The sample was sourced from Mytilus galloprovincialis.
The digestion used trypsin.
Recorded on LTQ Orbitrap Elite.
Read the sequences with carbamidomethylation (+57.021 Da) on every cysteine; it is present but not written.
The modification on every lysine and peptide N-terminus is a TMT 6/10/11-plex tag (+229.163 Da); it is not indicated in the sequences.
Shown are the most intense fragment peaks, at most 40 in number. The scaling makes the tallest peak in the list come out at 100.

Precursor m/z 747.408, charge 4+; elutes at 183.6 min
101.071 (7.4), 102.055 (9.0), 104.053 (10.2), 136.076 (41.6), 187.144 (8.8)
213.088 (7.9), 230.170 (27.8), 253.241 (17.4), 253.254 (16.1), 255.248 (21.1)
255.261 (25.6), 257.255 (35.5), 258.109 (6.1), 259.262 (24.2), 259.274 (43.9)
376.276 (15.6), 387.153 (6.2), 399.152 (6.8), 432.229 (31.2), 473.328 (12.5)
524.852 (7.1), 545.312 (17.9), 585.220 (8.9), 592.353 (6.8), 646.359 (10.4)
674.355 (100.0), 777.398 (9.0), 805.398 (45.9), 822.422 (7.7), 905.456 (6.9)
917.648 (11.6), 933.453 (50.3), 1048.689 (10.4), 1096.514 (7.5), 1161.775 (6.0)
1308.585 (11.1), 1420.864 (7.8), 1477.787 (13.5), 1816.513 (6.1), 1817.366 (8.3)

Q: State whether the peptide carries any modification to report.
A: Nope.

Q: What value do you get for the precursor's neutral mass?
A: The neutral mass is 2985.603 Da, from (m/z − 1.00728) × 4.

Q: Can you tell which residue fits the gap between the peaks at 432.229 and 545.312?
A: The distance between the peaks is 113.083, which fits the residue mass of leucine or isoleucine (L/I), 113.084.

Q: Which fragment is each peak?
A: y1 +K at 376.276 | y4 +ALK at 917.648 | y5 +M at 1048.689 | y5++ at 524.852 | y6 +L at 1161.775 | b2 +SD at 432.229 | b3 +L at 545.312 | b4 +E at 674.355 | b5 +M at 805.398 | b6 +Q at 933.453 | b7 +Y at 1096.514 | b9-H2O at 1308.585 | a4 at 646.359 | a5 at 777.398 | a6 at 905.456 | int. QE at 258.109 | int. QEE at 387.153 | Q immonium at 101.071 | E immonium at 102.055 | M immonium at 104.053 | Y immonium at 136.076 | tag ion at 230.170

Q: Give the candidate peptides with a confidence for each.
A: SDLEMQYETLQEELMALKK
Confidence: firm